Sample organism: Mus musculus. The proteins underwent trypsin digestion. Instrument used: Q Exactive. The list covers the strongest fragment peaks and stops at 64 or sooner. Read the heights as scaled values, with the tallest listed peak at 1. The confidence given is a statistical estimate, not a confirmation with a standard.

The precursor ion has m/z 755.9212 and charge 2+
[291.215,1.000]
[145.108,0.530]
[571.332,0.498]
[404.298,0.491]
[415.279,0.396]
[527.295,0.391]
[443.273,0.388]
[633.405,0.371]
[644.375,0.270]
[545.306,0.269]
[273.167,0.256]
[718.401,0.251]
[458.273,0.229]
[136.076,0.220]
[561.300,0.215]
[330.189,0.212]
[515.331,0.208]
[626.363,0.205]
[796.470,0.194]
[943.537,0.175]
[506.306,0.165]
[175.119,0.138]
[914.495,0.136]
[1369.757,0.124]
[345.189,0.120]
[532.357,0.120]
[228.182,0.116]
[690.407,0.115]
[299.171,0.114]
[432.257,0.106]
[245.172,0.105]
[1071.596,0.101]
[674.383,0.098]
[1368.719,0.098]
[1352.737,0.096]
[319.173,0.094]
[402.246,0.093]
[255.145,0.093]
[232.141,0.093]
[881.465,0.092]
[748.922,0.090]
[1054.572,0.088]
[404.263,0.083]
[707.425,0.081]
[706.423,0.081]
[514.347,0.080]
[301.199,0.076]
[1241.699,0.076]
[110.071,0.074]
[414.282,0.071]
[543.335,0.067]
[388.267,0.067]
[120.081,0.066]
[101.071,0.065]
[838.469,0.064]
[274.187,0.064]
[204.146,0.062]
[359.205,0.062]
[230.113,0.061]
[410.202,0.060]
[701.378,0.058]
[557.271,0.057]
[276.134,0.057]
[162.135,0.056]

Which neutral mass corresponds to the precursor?
Computed: 1509.828 Da. Method: (m/z − 1.00728) × 2.

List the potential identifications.
(+144.10)-SSLELMSLSQK(+144.10)
Confidence in the match: 99%

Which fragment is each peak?
291.22,y1
145.11,tag ion
561.30,b4
506.31,y3
432.26,b3
674.38,b5
319.17,b2
402.25,y2-NH3
232.14,b1
404.26,a3
706.42,y5
101.07,Q immonium
274.19,y1-NH3
204.15,a1

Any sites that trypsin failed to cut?
It has none.

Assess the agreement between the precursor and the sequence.
Calculated m/z: 755.9231; error: -2.5 ppm.

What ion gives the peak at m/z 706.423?
m/z 706.423: y5, the last 5 residues (SLSQK), charge 1+.